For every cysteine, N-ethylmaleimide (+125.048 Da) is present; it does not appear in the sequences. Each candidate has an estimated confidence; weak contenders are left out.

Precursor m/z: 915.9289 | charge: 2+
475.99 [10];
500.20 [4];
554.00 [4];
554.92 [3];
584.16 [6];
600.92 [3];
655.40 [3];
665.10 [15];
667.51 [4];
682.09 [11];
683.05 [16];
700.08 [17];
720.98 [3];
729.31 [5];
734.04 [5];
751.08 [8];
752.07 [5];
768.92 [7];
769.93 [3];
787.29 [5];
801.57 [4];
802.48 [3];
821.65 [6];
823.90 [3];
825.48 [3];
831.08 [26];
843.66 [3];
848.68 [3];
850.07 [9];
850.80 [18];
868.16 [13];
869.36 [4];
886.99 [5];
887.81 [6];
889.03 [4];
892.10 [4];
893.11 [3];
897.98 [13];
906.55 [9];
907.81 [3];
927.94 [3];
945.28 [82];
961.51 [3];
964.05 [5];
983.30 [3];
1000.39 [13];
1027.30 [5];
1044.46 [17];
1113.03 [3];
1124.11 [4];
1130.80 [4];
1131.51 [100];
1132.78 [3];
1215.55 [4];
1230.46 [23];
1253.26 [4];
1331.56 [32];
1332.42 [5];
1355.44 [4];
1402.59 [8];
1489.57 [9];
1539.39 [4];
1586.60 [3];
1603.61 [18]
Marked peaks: 475.99 is y3 | 500.20 is b5 | 584.16 is b6-NH3 | 700.08 is b7 | 787.29 is b8 | 831.08 is y6 | 945.28 is y7 | 983.30 is b10-NH3 | 1000.39 is b10 | 1027.30 is y8-NH3 | 1044.46 is y8 | 1131.51 is y9 | 1230.46 is y10 | 1331.56 is y11 | 1332.42 is y11 isotope | 1355.44 is b13 | 1402.59 is y12 | 1489.57 is y13 | 1586.60 is y14-NH3 | 1603.61 is y14
Best match: VQNSATVSVNPEETCK
Match confidence: confident, 99%
PTMs: only the fixed ones
Elemental formula: C75H123N21O30S
Theoretical neutral mass: 1829.8465 Da
Backbone bonds with an ion: 10 of 15
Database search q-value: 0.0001
Source protein: Mucin 17, cell surface associated (Muc17, E9PWP7)
Stretches of unproven order: V1-Q2, P11-E13, T14-K16

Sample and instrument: The proteins were cleaved with trypsin. The fragmentation method was CID, and the measurements were made on Orbitrap Fusion Lumos. Fragment masses are of low resolution, good to about 0.5 m/z.